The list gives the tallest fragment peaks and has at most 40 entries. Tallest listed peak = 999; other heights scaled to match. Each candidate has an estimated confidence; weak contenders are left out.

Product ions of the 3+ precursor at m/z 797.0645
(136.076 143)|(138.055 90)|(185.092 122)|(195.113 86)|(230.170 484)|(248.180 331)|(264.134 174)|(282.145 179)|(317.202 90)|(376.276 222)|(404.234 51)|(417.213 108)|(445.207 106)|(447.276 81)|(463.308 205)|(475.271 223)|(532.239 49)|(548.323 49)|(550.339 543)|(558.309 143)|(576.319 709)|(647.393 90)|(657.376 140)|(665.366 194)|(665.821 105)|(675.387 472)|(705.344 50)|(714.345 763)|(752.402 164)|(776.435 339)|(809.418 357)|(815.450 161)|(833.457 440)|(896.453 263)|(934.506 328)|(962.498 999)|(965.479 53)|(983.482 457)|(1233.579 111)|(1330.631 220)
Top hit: (tmt)-SSATVTGEPPSYSSGSDSSK(tmt)
Reliability: near certain, 99%
Mods: a TMT 6/10/11-plex tag on the N-terminus and a TMT 6/10/11-plex tag on K20 | Molecular formula: C94[13C]8H163N23[15N]2O40 | Monoisotopic mass: 2388.1698 Da | Mass error: +0.8 ppm | Protein match: Nuclear pore complex protein Nup214 (NUP214, P35658) | Location: 491-510
Peaks accounted for: imm(Y) = 136.076, internal PS = 185.092, internal PP = 195.113, intact tag = 230.170, internal PPS-18 = 264.134, internal PPS = 282.145, b1 = 317.202, y1 = 376.276, b2 = 404.234, internal PPSY = 445.207, a3 = 447.276, y2 = 463.308, b3 = 475.271, internal PPSYS = 532.239, a4 = 548.323, y3 = 550.339, b4-18 = 558.309, b4 = 576.319, a5 = 647.393, b5-18 = 657.376, y4 = 665.366, y11^2 = 665.821, b5 = 675.387, y12-18^2 = 705.344, y12^2 = 714.345, y5 = 752.402, b6 = 776.435, y6 = 809.418, b7-18 = 815.450, b7 = 833.457, y7 = 896.453, a8 = 934.506, b8 = 962.498, y8-18 = 965.479, y8 = 983.482, y10 = 1233.579, y11 = 1330.631

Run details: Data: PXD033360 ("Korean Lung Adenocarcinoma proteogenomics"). This one is from Homo sapiens. Sample details: material: lung tissue; clinical group: never-smoker lung adenocarcinoma without EGFR or ALK alteration; extract: tryptic peptides, high-pH reversed-phase fraction, global proteome; fraction: 1. Digestion of the proteins employed trypsin. Tandem mass spectra were obtained on Q Exactive by means of HCD fragmentation.